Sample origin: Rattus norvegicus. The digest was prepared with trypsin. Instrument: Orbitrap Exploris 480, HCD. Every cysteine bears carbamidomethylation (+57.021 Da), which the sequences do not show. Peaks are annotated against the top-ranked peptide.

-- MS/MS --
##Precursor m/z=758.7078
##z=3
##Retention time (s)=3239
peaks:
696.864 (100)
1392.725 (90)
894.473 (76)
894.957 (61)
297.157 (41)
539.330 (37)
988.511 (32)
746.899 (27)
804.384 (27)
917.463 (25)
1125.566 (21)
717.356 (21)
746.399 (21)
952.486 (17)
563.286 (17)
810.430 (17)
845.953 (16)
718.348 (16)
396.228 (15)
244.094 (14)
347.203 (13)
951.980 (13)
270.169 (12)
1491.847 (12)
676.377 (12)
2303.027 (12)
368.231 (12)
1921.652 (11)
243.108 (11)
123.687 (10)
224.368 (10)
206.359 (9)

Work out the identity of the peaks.
mz,ion
696.864,y14++
1392.725,y14+
894.473,y18++
297.157,int. PAQ
988.511,y10+
746.899,y15++ M+1
804.384,y8+
917.463,y9+
1125.566,y11+
717.356,y7+
746.399,y15++
952.486,y19++ M+1
563.286,y11++
810.430,y16++
845.953,y17++
244.094,b3+
347.203,y3+
951.980,y19++

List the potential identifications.
GDAQDPAQVPGLHALSPASDATR, firm